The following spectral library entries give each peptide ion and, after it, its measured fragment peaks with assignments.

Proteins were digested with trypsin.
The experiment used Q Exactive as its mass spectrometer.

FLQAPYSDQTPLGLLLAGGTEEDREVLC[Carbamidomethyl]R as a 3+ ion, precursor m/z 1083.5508
101.070 38 Q immonium
120.081 50 F immonium
136.076 8 Y immonium
141.102 2 int AP-CO
154.098 2
155.081 9
158.092 4 y1-NH3
169.098 3 int AP
175.120 11 y1
182.093 2
183.149 2 int PL-CO
186.087 6 int AGG
200.103 9 int QA
201.088 2
211.145 2 int PL
212.104 2
228.135 4
233.130 15 int PY-CO
233.165 33 a2
242.151 9 int LQ
261.124 9 int PY
261.160 19 b2
262.119 2
268.166 3 int PLG
313.188 3 int LQA
330.146 2 int PYS-H2O
333.156 8
340.188 3
341.182 6
343.209 8
347.173 2
348.153 2 int PYS
381.249 3 int PLGL
389.219 28 b3
430.172 3
444.081 2
447.198 2
449.165 2
460.258 7 b4
463.182 8 int PYSD
470.307 3
494.333 3 int PLGLL
531.318 2
547.301 3 y4
560.285 2
591.243 2 int PYSDQ
644.397 2
674.274 2
676.344 6 y5
692.292 3 int PYSDQT
711.342 2
746.860 2
802.886 2 y14²⁺
832.445 10 y6
885.390 2
925.438 2
930.467 3
944.476 5 y17²⁺
983.576 7
985.526 2
1001.510 3
1049.555 6 y19²⁺
1051.047 7
1076.537 2
1101.084 5
1133.567 2
1155.595 2 y21-NH3²⁺
1156.585 6
1165.624 2
1221.610 6 y22²⁺
1226.607 3
1265.147 12 y23²⁺
1338.635 2
1339.695 2
1365.177 2
1374.697 2
1386.179 3 y25-H2O²⁺
1386.690 6 y25-NH3²⁺
1395.199 5 y25²⁺
1403.606 2 y12-NH3
1422.697 2
1431.693 7
1432.226 5
1432.675 3
1487.223 2
1607.827 2
1717.839 6 y15
2098.102 92 y19
2199.133 17 y20
2310.190 24 y21-NH3
2327.197 68 y21
2530.265 32
2692.292 19 y24
2772.315 11 y25-NH3
2789.393 100 y25
2860.409 24 y26
2910.646 3
2944.068 3
3030.513 3
3212.690 3
Reliability: almost certain, 99%

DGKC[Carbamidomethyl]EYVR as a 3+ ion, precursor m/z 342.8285
102.056 23 E immonium
110.072 18
115.087 5
116.017 7
116.071 9
119.050 9
120.081 5
127.051 3
129.103 83
130.050 3
130.087 8
133.043 17 C(cam) immonium
136.076 100 Y immonium
139.086 4
141.103 6
145.061 4 a2
147.113 8
151.087 3
157.134 2
158.093 17 y1-NH3
169.097 3
175.119 90 y1
180.113 4
186.124 10 int GK
195.075 2
195.113 3
199.054 2
199.072 3
199.579 3
202.086 1
215.139 3
221.092 9
223.156 9
224.103 13
227.086 3
235.144 14
237.135 2
238.119 6
239.150 3
244.113 2
247.108 5
251.151 5
257.161 15 y2-NH3
262.086 5 int C[Carbamidomethyl]E-CO
262.150 2
265.129 5
266.114 9
274.188 90 y2
275.113 2
283.142 9 b3-H2O
283.188 13
290.082 14 int C[Carbamidomethyl]E
292.140 1
293.111 2
301.656 2
310.114 2
315.621 2
317.125 4
322.189 2
334.151 6
335.136 1
339.113 2
345.139 1
346.154 2 int GKC[Carbamidomethyl]
352.161 6
356.141 2
370.174 1
371.227 2
379.137 1
384.138 1
391.208 12
397.147 1
401.158 2
407.141 1
408.134 2
409.220 4
420.225 5 y3-NH3
427.712 1 y6²⁺
437.253 53 y3
444.417 2
453.142 5 int C[Carbamidomethyl]EY
461.182 3 b4
482.236 2
495.201 6
548.286 22 y4-H2O
566.294 16 y4
569.269 1
590.224 1 b5
599.288 2
601.283 3
708.312 5 y5-H2O
709.302 3 y5-NH3
726.324 40 y5
795.296 2
Reliability: almost certain, 99%

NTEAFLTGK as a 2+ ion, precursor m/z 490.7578
102.056 29 E immonium
120.081 59 F immonium
124.039 10
126.055 9
129.066 22
129.103 49 y1-H2O
130.087 30 y1-NH3
136.076 26
140.071 4
143.082 38
147.113 40 y1
153.066 8
155.082 4
159.077 43 int TG
171.077 31
173.093 7 int EA-CO
173.129 12
181.060 7
183.114 3
185.092 4
186.124 10 y2-H2O
187.072 21
187.144 3 int LT-CO
188.104 35 a2
191.118 10 int AF-CO
198.088 13 b2-H2O
199.072 14 b2-NH3
200.140 15
201.087 16 int EA
201.124 6 y4-NH3²⁺
203.103 12 int TE-CO
204.135 58 y2
212.101 2
213.087 17 int TE-H2O
215.140 11 int LT
216.098 27 b2
219.113 18 int AF
221.104 3
227.068 3
228.171 2
231.097 9 int TE
233.092 3
233.165 9 int FL-CO
235.109 2
241.082 10
245.076 2
246.181 12
249.050 2
261.159 5 int FL
267.061 10
268.093 3
278.116 5
281.124 36
282.109 4
284.085 2
284.127 3 int TEA-H2O
287.172 5 y3-H2O
300.120 5
302.099 5
302.135 5 int TEA
305.183 100 y3
312.119 10
327.130 7 b3-H2O
328.113 4 b3-NH3
330.146 3 int EAF-H2O
332.196 4 int AFL
346.175 3
348.157 13 int EAF
350.136 2
353.146 3
359.268 2
362.204 5
373.316 3
394.202 3
398.164 4 b4-H2O
399.151 2 b4-NH3
400.257 6 y4-H2O
418.268 30 y4
419.156 16
433.243 4 int AFLT
444.091 4
446.296 5
459.184 3
459.245 4
529.070 3
565.337 35 y5
636.373 48 y6
680.397 4
765.411 25 y7
Reliability: almost certain, 99%